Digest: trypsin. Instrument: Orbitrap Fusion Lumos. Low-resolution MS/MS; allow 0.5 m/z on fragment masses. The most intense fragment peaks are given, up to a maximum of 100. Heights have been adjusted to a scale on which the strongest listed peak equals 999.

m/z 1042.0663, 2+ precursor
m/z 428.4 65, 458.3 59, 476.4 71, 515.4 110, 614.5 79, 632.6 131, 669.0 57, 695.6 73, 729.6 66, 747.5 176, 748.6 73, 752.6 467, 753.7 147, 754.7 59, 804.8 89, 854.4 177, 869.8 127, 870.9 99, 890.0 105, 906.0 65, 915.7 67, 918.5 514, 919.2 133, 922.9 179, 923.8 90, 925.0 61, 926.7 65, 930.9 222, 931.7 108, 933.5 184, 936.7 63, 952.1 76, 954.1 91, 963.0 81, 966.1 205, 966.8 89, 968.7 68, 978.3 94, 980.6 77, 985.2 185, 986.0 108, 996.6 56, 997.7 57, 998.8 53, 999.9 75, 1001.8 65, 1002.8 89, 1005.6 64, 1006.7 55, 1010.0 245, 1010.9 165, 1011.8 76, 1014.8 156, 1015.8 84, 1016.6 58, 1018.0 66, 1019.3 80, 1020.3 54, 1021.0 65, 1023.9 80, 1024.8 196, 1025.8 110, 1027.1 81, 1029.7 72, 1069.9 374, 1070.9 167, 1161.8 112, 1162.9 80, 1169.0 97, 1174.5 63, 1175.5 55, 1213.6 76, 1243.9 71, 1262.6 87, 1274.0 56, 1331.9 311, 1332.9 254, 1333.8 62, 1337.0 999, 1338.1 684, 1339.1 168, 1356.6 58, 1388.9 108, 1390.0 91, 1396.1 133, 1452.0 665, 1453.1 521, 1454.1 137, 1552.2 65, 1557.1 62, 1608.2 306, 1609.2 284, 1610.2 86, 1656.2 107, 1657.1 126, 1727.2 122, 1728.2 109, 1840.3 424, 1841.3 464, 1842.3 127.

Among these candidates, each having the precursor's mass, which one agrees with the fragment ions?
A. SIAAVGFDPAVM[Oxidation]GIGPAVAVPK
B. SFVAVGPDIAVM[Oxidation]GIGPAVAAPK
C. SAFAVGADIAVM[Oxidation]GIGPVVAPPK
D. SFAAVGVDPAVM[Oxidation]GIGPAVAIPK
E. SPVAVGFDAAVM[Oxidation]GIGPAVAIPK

D
Match counts for b and y ions: 4 for A, 4 for B, 9 for C, 27 for D and 16 for E.

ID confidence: 99%
Peak assignments: 428.4 is y4, 458.3 is b5-18, 476.4 is b5, 515.4 is b6-18, 614.5 is b7-18, 632.6 is b7, 669.0 is y14(2+), 695.6 is y7, 729.6 is b8-18, 747.5 is b8, 748.6 is b8 13C, 752.6 is y8, 753.7 is y8 13C, 804.8 is y17(2+), 854.4 is y18(2+), 890.0 is y19(2+), 915.7 is b10, 922.9 is y10, 923.8 is y10 13C, 1014.8 is b11, 1015.8 is b11 13C, 1069.9 is y11, 1070.9 is y11 13C, 1161.8 is b12, 1162.9 is b12 13C, 1169.0 is y12, 1331.9 is b14, 1332.9 is b14 13C, 1337.0 is y14, 1338.1 is y14 13C, 1388.9 is b15, 1390.0 is b15 13C, 1452.0 is y15, 1453.1 is y15 13C, 1557.1 is b17, 1608.2 is y17, 1609.2 is y17 13C, 1656.2 is b18, 1657.1 is b18 13C, 1727.2 is b19, 1728.2 is b19 13C, 1840.3 is b20, 1841.3 is b20 13C